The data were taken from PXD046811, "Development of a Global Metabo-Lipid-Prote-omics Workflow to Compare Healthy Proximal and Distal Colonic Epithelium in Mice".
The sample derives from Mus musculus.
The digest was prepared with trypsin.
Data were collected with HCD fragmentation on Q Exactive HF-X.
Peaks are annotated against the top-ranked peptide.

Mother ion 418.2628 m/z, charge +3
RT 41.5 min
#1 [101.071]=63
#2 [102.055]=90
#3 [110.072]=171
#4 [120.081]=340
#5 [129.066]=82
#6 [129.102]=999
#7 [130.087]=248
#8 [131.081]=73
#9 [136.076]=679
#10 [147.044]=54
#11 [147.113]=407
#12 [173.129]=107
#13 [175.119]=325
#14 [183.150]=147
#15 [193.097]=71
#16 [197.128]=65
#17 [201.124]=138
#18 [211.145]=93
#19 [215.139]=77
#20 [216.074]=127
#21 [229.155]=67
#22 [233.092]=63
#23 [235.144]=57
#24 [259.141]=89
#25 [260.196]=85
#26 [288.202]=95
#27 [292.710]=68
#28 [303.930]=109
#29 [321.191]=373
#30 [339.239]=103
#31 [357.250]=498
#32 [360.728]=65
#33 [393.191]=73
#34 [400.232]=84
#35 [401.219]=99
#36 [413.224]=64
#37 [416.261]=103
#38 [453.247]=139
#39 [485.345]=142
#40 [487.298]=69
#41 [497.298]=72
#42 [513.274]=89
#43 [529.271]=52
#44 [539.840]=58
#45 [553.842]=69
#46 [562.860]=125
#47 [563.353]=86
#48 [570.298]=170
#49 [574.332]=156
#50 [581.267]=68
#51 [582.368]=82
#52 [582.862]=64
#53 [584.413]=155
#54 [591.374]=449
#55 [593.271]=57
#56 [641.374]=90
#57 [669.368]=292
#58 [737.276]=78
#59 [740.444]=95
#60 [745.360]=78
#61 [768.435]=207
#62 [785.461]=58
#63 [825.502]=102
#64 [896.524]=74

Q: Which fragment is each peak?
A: 147.113 [y1 +K], 260.196 [y2 +L], 357.250 [y3 +P], 485.345 [y4 +K], 584.413 [y5 +V], 292.710 [y5(2+)], 562.860 [y10(2+)], 591.374 [y11(2+) +G], 129.066 [b2 +AG], 513.274 [b5 +IRD], 570.298 [b6 +G], 669.368 [b7 +V], 768.435 [b8 +V], 896.524 [b9 +K], 497.298 [b10(2+) +P], 553.842 [b11(2+) +L], 129.102 [y1-18], 130.087 [y1-17], 339.239 [y3-18], 582.368 [y11-18(2+)], 582.862 [y11-17(2+)], 101.071 [a2], 641.374 [a7], 740.444 [a8]

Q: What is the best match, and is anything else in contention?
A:
  AGIRDGVVKPLK, probability 99%